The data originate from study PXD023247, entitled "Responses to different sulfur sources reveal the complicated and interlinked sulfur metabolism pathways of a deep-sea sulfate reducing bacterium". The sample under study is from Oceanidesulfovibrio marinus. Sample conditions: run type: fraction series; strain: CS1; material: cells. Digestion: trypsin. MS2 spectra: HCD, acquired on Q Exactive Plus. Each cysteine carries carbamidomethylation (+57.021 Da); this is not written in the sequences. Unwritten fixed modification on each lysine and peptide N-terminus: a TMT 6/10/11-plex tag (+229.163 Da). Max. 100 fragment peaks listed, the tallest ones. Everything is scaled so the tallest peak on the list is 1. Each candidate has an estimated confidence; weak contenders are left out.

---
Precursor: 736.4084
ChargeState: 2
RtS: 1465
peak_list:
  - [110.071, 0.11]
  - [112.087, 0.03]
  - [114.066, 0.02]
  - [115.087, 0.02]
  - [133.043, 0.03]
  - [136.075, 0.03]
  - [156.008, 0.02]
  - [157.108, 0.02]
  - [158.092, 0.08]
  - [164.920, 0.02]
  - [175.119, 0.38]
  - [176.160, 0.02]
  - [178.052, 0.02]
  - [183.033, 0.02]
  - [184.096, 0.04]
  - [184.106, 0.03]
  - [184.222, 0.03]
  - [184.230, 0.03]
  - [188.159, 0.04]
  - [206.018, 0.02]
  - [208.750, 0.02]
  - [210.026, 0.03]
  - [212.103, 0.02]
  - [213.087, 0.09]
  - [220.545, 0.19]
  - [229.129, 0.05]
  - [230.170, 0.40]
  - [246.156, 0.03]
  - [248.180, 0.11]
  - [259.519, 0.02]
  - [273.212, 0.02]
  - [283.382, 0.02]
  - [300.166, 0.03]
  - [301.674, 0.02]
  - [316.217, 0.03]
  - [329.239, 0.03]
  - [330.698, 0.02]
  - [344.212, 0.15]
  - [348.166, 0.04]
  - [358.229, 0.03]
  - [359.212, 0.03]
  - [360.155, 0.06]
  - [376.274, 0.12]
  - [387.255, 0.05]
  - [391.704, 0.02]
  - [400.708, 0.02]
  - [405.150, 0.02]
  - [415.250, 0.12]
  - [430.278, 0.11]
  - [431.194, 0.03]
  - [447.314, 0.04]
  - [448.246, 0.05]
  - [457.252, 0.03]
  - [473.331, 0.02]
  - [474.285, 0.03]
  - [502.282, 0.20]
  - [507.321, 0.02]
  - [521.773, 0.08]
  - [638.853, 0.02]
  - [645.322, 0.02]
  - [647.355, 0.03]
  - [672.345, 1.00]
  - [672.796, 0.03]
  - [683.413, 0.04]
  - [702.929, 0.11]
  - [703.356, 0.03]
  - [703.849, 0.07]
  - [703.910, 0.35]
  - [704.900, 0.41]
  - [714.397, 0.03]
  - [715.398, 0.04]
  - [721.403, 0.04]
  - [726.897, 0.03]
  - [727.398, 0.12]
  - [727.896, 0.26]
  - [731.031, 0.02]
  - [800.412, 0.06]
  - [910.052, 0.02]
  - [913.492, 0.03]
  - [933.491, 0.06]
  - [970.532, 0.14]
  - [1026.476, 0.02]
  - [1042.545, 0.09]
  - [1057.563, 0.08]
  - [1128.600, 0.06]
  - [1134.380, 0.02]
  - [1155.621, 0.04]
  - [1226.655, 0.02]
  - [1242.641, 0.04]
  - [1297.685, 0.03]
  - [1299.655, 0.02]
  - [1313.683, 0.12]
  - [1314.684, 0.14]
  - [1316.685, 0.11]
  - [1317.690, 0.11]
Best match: NASPNSIELAAR
Probability correct: 0.99
Chemical formula: C59[13C]4H107N18[15N]O21; Calculated mass: 1470.7993 Da; Precursor error: +2.0 ppm; Bond coverage: 9 of 11; Order taken from the database: P4-S6
Ion assignments:
ion	m/z
y(1)	175.12
y(2)	246.16
y(4)	430.28
y(9)	970.53
y(10)	1057.56
y(11)	1128.60
b(1)	344.21
b(2)	415.25
b(3)	502.28
b(6)	800.41
b(7)	913.49
b(8)	1042.55
b(9)	1155.62
b(10)	1226.66
b(11)	1297.69
y(1)-H2O	157.11
y(1)-NH3	158.09
y(2)-NH3	229.13
y(3)-NH3	300.17
a(1)	316.22
a(2)	387.26
a(3)	474.29
parent-H2O 2+	727.40
parent-NH3 2+	727.90
immonium R-NH3	112.09
intact tag	230.17